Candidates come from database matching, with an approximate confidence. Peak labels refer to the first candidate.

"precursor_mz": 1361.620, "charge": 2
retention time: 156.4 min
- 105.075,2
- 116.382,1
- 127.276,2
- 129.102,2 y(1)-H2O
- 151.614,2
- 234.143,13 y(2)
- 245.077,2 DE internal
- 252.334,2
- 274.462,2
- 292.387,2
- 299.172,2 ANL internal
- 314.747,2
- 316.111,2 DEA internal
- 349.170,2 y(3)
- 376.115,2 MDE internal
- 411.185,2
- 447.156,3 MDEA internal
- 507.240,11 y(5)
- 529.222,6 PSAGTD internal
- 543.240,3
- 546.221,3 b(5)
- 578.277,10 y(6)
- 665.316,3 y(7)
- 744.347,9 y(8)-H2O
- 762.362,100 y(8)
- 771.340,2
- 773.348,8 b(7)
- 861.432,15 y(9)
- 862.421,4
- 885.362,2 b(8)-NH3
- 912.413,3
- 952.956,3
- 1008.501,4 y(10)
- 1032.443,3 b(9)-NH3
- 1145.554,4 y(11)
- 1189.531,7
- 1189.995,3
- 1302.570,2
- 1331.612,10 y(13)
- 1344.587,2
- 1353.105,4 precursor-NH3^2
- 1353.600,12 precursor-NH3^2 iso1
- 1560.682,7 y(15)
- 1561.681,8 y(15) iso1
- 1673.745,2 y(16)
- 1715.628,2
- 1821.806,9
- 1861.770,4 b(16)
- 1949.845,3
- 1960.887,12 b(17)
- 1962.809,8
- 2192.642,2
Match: VMDEANLEFLNN(+0.98)GEHFVPSAGTDSK (90%); or VMDEANLEFLN(+0.98)NGEHFVPSAGTDSK (5%)
Formula: C117H176N30O43S
Matched intensity: 79%
Bond coverage: 14 of 24
Protein match: Solute carrier organic anion transporter family member 1B3 (SLCO1B3, Q9NPD5)
Organism: Homo sapiens
Precursor neutral mass: 2721.225 Da
Residues the ladder does not order: V1-A5, N6-L7, E8-F9, N11-N12, G13-E14, G21-T22, S24-K25

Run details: Species sampled: Homo sapiens. The sample: method: Q Exactive, LC-MS/MS. Protease: trypsin. Dissociation method: HCD.